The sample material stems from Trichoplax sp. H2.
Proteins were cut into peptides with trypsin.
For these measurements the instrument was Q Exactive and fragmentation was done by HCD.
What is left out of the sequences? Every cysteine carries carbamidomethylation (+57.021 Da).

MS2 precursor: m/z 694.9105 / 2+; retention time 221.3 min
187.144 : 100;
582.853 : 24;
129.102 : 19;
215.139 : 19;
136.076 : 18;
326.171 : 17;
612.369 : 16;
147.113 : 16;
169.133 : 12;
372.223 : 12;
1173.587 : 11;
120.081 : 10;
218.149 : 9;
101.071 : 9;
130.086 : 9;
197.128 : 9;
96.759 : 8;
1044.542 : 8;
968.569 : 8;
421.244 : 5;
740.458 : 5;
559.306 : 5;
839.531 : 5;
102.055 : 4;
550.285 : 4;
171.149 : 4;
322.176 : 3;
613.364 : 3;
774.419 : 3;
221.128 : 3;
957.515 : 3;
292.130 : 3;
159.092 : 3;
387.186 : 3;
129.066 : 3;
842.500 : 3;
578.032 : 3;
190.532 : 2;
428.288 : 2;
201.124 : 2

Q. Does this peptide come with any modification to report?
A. Yes, the peptide carries cyclisation to pyroglutamate on the N-terminus.

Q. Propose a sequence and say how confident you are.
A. {"[Gln->pyro-Glu]-QLPVEVKPSPLAK": "almost certain"}

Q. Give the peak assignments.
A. 101.071 = Imm-Q, 102.055 = Imm-E, 129.102 = y1-H2O, 130.086 = y1-NH3, 147.113 = y1, 197.128 = a2, 201.124 = y2-NH3, 218.149 = y2, 322.176 = b3, 326.171 = int. PVE, 421.244 = b4, 428.288 = y4, 550.285 = b5, 582.853 = y11^2+, 612.369 = y6, 740.458 = y7, 839.531 = y8, 968.569 = y9